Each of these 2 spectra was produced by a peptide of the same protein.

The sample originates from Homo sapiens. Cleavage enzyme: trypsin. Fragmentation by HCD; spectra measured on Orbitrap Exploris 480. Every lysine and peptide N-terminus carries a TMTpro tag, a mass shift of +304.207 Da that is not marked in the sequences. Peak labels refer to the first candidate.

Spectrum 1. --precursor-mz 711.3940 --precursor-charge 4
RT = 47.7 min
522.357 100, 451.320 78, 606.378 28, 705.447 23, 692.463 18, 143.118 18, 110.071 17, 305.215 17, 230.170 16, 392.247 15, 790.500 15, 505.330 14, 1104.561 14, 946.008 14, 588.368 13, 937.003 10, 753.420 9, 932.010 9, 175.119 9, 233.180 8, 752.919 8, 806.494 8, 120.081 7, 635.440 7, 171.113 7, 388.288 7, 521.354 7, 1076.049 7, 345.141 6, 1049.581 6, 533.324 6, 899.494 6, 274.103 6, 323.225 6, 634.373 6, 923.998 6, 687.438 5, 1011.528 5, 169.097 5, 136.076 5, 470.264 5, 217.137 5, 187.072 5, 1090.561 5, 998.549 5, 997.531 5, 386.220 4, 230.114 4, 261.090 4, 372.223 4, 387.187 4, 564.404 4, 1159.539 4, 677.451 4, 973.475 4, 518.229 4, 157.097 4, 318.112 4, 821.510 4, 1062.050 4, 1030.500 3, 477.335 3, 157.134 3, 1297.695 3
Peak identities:
| m/z | ion |
|---|---|
| 451.320 | y1 |
| 522.357 | y2 |
| 635.440 | y3 |
| 692.463 | y4 |
| 821.510 | y5 |
| 392.247 | b1 |
| 505.330 | b2 |
| 606.378 | b3 |
| 705.447 | b4 |
| 806.494 | b5 |
| 1049.581 | b7 |
| 752.919 | b11^2+ |
| 946.008 | b15^2+ |
| 1011.528 | b16^2+ |
| 1076.049 | b17^2+ |
| 1104.561 | b18^2+ |
| 588.368 | b3-18 |
| 687.438 | b4-18 |
| 937.003 | b15-18^2+ |
| 477.335 | a2 |
| 677.451 | a4 |
| 143.118 | int(GI-28) |
| 171.113 | int(GI) |
| 187.072 | int(EG) |
| 230.114 | int(TQ) |
| 261.090 | int(ME) |
| 318.112 | int(MEG) |
| 345.141 | int(TQD) |
| 387.187 | int(PSTT) |
| 518.229 | int(PSTTM) |
| 305.215 | tag ion |
| 753.420 | b11^2+ iso1 |
Candidate peptides: {"SITVTQDEGIRPSTTMEGLAK": "high, 99%"}

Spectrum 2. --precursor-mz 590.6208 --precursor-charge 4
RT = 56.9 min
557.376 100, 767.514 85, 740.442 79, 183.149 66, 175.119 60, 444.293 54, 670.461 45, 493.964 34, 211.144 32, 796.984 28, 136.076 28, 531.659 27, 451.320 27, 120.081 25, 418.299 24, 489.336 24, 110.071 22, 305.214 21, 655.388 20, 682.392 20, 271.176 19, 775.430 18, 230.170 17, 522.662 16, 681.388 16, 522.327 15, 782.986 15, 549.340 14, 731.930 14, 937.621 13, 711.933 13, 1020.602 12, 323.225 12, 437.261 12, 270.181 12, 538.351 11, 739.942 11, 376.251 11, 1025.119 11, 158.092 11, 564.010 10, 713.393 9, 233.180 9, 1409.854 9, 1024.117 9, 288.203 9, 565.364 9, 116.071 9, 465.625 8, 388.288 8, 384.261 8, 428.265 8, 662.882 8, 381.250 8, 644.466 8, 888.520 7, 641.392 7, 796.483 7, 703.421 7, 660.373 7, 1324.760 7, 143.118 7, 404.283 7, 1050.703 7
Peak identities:
| m/z | ion |
|---|---|
| 175.119 | y1 |
| 288.203 | y2 |
| 444.293 | y4 |
| 557.376 | y5 |
| 670.461 | y6 |
| 767.514 | y7 |
| 384.261 | y7^2+ |
| 937.621 | y9 |
| 1050.703 | y10 |
| 655.388 | b6^2+ |
| 437.261 | b6^3+ |
| 711.933 | b7^2+ |
| 740.442 | b8^2+ |
| 493.964 | b8^3+ |
| 796.984 | b9^2+ |
| 531.659 | b9^3+ |
| 564.010 | b10^3+ |
| 158.092 | y1-17 |
| 271.176 | y2-17 |
| 703.421 | b7-17^2+ |
| 731.930 | b8-17^2+ |
| 183.149 | int(LP-28) |
| 211.144 | int(LP) |
| 270.181 | int(LGV) |
| 381.250 | int(LGLP) |
| 305.214 | tag ion |
Candidate peptides: {"RSKAEELGLPILGVLR": "high, 99%"}

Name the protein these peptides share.
3-ketoacyl-CoA thiolase, peroxisomal (ACAA1, P09110).

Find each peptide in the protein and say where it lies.
SITVTQDEGIRPSTTMEGLAK (239-259), RSKAEELGLPILGVLR (290-305).

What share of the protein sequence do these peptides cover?
9% (37 of 424 residues).